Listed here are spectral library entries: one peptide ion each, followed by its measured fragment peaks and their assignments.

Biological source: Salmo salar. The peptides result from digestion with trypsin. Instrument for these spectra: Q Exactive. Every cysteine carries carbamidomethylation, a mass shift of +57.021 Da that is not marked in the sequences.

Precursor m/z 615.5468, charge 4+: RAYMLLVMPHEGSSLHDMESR
moz = 319.064 rel_int = 100
moz = 748.417 rel_int = 35 id = b6
moz = 227.175 rel_int = 28 id = internal-LL
moz = 522.237 rel_int = 28 id = y4
moz = 635.332 rel_int = 28 id = b5
moz = 847.487 rel_int = 27 id = b7
moz = 790.383 rel_int = 24
moz = 235.119 rel_int = 22 id = internal-PH
moz = 889.449 rel_int = 21
moz = 199.181 rel_int = 16 id = internal-LL-CO
moz = 978.525 rel_int = 16 id = b8
moz = 692.797 rel_int = 16 id = y12²⁺
moz = 703.351 rel_int = 16
moz = 262.151 rel_int = 15 id = y2
moz = 741.325 rel_int = 15 id = y13²⁺
moz = 1118.486 rel_int = 13 id = y10
moz = 210.025 rel_int = 13
moz = 1247.530 rel_int = 12 id = y11
moz = 1002.540 rel_int = 12
moz = 819.489 rel_int = 11 id = a7
moz = 774.320 rel_int = 10 id = y6
moz = 950.532 rel_int = 9 id = a8
moz = 607.332 rel_int = 9
moz = 638.260 rel_int = 8
moz = 175.119 rel_int = 8 id = y1
moz = 462.202 rel_int = 8 id = y12³⁺
moz = 340.259 rel_int = 8
moz = 387.665 rel_int = 7 id = y6²⁺
moz = 720.425 rel_int = 7 id = a6
moz = 267.109 rel_int = 7 id = internal-HE
moz = 274.187 rel_int = 7
moz = 185.165 rel_int = 7 id = internal-LV-CO
moz = 1006.498 rel_int = 6
moz = 494.555 rel_int = 6 id = y13³⁺
moz = 299.139 rel_int = 6
moz = 1027.536 rel_int = 6
moz = 588.288 rel_int = 6
moz = 207.124 rel_int = 6 id = internal-PH-CO
moz = 166.061 rel_int = 5
moz = 777.875 rel_int = 5 id = b14-H2O²⁺
moz = 861.430 rel_int = 4
moz = 624.268 rel_int = 4 id = y11²⁺
moz = 830.447 rel_int = 4 id = b7-NH3
moz = 391.202 rel_int = 4
moz = 683.788 rel_int = 4 id = y12-H2O²⁺
moz = 364.160 rel_int = 4 id = internal-PHE
moz = 698.286 rel_int = 4
moz = 178.053 rel_int = 4
moz = 907.439 rel_int = 4
moz = 213.160 rel_int = 4 id = internal-LV
moz = 671.343 rel_int = 3 id = b11²⁺
moz = 974.427 rel_int = 3 id = y8
moz = 560.246 rel_int = 2
moz = 887.398 rel_int = 2 id = y7
moz = 1384.561 rel_int = 2
moz = 282.181 rel_int = 2
moz = 807.338 rel_int = 2
moz = 611.275 rel_int = 2
moz = 1062.479 rel_int = 2
moz = 563.231 rel_int = 1
moz = 465.863 rel_int = 1
moz = 355.942 rel_int = 1
moz = 513.178 rel_int = 1 id = internal-HDME
moz = 461.252 rel_int = 1
Reliability: 99%

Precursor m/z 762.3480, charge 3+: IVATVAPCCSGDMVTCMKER
moz = 865.841 rel_int = 100 id = y14²⁺
moz = 210.025 rel_int = 87
moz = 185.165 rel_int = 85 id = a2
moz = 213.159 rel_int = 65 id = b2
moz = 254.149 rel_int = 56 id = internal-VAT-H2O
moz = 824.371 rel_int = 55 id = y6
moz = 1054.484 rel_int = 45 id = y8
moz = 901.355 rel_int = 43 id = y15²⁺
moz = 258.090 rel_int = 35 id = internal-PC
moz = 1313.567 rel_int = 34 id = y11
moz = 1473.596 rel_int = 34 id = y12
moz = 367.234 rel_int = 32 id = b4-H2O
moz = 1226.531 rel_int = 31 id = y10
moz = 923.439 rel_int = 29 id = y7
moz = 1730.679 rel_int = 27 id = y14
moz = 173.092 rel_int = 26 id = internal-AT
moz = 677.202 rel_int = 26 id = internal-PCCSGD
moz = 817.316 rel_int = 25 id = y13²⁺
moz = 272.160 rel_int = 25 id = internal-VAT
moz = 563.298 rel_int = 19 id = y4
moz = 723.327 rel_int = 19 id = y5
moz = 169.133 rel_int = 19
moz = 230.095 rel_int = 17 id = internal-PC-CO
moz = 974.277 rel_int = 16
moz = 972.974 rel_int = 16
moz = 284.198 rel_int = 16 id = b3
moz = 343.195 rel_int = 16 id = internal-ATVA
moz = 1169.515 rel_int = 14 id = y9
moz = 432.254 rel_int = 13 id = y3
moz = 385.245 rel_int = 12 id = b4
moz = 1180.435 rel_int = 12
moz = 418.122 rel_int = 12 id = internal-PCC
moz = 240.134 rel_int = 12
moz = 353.218 rel_int = 12
moz = 304.162 rel_int = 11 id = y2
moz = 1633.633 rel_int = 11 id = y13
moz = 325.187 rel_int = 11
moz = 864.833 rel_int = 11
moz = 737.798 rel_int = 10
moz = 857.332 rel_int = 10 id = y14-NH3²⁺
moz = 963.482 rel_int = 10
moz = 1179.427 rel_int = 10
moz = 933.255 rel_int = 9
moz = 1058.526 rel_int = 9
moz = 357.212 rel_int = 8
moz = 329.128 rel_int = 8 id = internal-APC
moz = 414.145 rel_int = 5
moz = 1037.444 rel_int = 4 id = y8-NH3
moz = 466.302 rel_int = 4 id = b5-H2O
moz = 577.897 rel_int = 4
moz = 1295.547 rel_int = 4 id = y11-H2O
moz = 1086.609 rel_int = 4
moz = 442.265 rel_int = 4
moz = 748.241 rel_int = 3
moz = 505.152 rel_int = 3 id = internal-PCCS
moz = 702.362 rel_int = 3
moz = 544.249 rel_int = 3
moz = 537.340 rel_int = 3 id = b6-H2O
moz = 484.317 rel_int = 2 id = b5
moz = 659.188 rel_int = 2
moz = 543.272 rel_int = 2
moz = 500.828 rel_int = 2
moz = 536.609 rel_int = 2
Reliability: 99%